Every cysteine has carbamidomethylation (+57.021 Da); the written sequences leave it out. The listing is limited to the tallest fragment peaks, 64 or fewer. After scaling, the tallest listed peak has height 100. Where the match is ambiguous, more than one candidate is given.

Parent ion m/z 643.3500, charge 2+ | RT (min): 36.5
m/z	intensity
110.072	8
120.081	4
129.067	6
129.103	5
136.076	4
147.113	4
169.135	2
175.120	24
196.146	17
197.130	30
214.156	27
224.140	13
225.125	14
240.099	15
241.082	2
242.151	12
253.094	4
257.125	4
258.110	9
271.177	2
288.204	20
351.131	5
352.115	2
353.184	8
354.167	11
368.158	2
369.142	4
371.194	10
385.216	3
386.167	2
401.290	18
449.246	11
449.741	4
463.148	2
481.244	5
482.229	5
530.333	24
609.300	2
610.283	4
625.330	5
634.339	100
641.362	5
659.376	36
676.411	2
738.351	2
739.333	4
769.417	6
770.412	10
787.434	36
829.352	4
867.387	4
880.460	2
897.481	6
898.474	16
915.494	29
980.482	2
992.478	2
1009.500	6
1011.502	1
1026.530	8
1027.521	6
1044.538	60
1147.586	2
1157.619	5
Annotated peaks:
175.120 → y1+
530.333 → y4+
659.376 → y5+
787.434 → y6+
915.494 → y7+
1044.538 → y8+
1157.619 → y9+
242.151 → b2+
371.194 → b3+
641.362 → y5-H2O+
769.417 → y6-H2O+
770.412 → y6-NH3+
385.216 → y6-H2O++
897.481 → y7-H2O+
898.474 → y7-NH3+
449.246 → y7-H2O++
449.741 → y7-NH3++
1026.530 → y8-H2O+
1027.521 → y8-NH3+
224.140 → b2-H2O+
225.125 → b2-NH3+
353.184 → b3-H2O+
354.167 → b3-NH3+
481.244 → b4-H2O+
482.229 → b4-NH3+
609.300 → b5-H2O+
610.283 → b5-NH3+
738.351 → b6-H2O+
739.333 → b6-NH3+
214.156 → a2+
634.339 → p-H2O++
257.125 → internal QQ
386.167 → internal EQQ
Candidate peptides:
* QLEQQENLKR: very strong
Modified residues: none
Precursor error: +5.3 ppm
Share of listed intensity explained: 72%
Bonds covered: 7 of 9
Measured neutral mass: 1284.685 Da
Stretches of unproven order: N7-K9

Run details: This sample is of Homo sapiens origin. Fragmentation type: HCD.